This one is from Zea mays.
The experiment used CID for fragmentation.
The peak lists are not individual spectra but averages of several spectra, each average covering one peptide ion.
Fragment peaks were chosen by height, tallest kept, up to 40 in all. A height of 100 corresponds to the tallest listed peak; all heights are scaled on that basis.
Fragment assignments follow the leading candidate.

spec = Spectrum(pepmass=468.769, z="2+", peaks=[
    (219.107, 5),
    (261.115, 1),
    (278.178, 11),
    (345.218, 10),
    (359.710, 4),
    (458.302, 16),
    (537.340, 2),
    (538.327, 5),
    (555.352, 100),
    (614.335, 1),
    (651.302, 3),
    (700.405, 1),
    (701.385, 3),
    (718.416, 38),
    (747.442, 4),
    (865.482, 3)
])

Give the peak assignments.
y3 345.218; y4 458.302; y5 555.352; y5(2+) 278.178; y6 718.416; y6(2+) 359.710; y7 865.482; b2 219.107; y5-17 538.327; y6-17 701.385; internal YP 261.115

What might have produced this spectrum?
#1 AFYPLLGR | 0.99

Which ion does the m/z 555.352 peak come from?
At m/z 555.352: y5, corresponding to the last 5 residues (PLLGR), charge 1+.

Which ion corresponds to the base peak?
Identity of m/z 555.352: y5 - the last 5 residues (PLLGR), charge 1+.